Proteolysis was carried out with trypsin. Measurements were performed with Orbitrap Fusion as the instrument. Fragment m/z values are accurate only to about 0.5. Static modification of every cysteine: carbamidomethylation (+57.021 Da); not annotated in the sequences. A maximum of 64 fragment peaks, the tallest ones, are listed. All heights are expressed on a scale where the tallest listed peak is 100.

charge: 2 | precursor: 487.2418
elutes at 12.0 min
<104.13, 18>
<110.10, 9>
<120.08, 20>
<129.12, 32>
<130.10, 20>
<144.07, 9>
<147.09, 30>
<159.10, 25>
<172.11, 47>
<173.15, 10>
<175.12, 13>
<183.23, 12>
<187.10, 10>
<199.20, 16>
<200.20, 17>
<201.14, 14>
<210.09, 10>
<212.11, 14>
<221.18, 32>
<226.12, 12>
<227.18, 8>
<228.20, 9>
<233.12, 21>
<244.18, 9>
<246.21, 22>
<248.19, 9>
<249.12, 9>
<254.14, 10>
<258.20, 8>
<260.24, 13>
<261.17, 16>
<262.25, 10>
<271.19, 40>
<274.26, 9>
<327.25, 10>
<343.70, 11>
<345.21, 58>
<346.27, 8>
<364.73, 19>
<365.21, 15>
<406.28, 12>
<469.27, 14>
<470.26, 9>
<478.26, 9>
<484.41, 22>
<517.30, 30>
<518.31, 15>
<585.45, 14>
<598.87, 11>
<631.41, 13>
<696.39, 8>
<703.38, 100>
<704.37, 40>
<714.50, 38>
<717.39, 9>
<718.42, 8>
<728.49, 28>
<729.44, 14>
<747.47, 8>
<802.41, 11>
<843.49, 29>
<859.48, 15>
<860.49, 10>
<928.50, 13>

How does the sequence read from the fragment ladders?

For the precursor at m/z 487.2418 in charge state 2+, the neutral mass is 972.469 Da.

y ions: C-terminus first, starting mass water plus a proton (19.018):
y1 147.09: +128.07 = K/Q
y2 248.19: +101.10 = T
y3 345.21: +97.02 = P
y5 517.30: +172.09 = a gap consistent with A + T, or D + G
y6 703.38: +186.08 = W
y7 802.41: +99.03 = V
y8 859.48: +57.07 = G
Last y ion to whole peptide (MH+): 114.00 = N

The b series is read from the N-terminus and starts from a proton (1.007):
b2 172.11: +171.10 = a gap consistent with G + N
b3 271.19: +99.08 = V

From these steps alone: NGVW{172.09}PT(K/Q).

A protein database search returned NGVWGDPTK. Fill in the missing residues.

The gap of 172.09 is GD, calculated 172.048.
Peptide mass: 972.466 Da (calculated).

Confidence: 0.99
Labelled peaks: y1-H2O 129.12, a2 144.07, y1 147.09, Imm-W 159.10, b2 172.11, y2 248.19, b3-NH3 254.14, b3 271.19, y3-H2O 327.25, y3 345.21, precursor-H2O^2 478.26, y5 517.30, y6 703.38, y6 isotope 704.37, y7 802.41, y8 859.48, y8 isotope 860.49